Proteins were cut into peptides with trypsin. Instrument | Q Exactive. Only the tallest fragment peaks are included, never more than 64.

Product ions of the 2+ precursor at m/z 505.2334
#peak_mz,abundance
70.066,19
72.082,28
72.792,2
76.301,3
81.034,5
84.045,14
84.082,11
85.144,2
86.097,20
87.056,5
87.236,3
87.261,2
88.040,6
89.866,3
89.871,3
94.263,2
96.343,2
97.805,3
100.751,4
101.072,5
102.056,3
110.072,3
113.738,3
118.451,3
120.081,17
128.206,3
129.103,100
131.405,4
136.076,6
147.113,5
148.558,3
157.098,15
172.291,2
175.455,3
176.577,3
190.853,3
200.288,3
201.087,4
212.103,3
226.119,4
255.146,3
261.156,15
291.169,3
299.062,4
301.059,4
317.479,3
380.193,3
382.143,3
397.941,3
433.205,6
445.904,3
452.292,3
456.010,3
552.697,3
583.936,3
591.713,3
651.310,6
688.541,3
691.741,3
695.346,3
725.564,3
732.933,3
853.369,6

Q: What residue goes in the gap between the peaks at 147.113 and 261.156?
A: The residue matching the gap of 114.043 is asparagine (N), residue mass 114.043.

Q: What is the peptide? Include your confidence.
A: GVSDFAGDNK
ID confidence: 99%
Runners-up: nothing close

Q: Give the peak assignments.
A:
- 72.082: imm V
- 84.082: imm K-NH3
- 87.056: imm N
- 88.040: imm D
- 120.081: imm F
- 129.103: a2+
- 147.113: y1+
- 157.098: b2+
- 226.119: b3-H2O+
- 261.156: y2+
- 433.205: y4+
- 651.310: y6+
- 853.369: y8+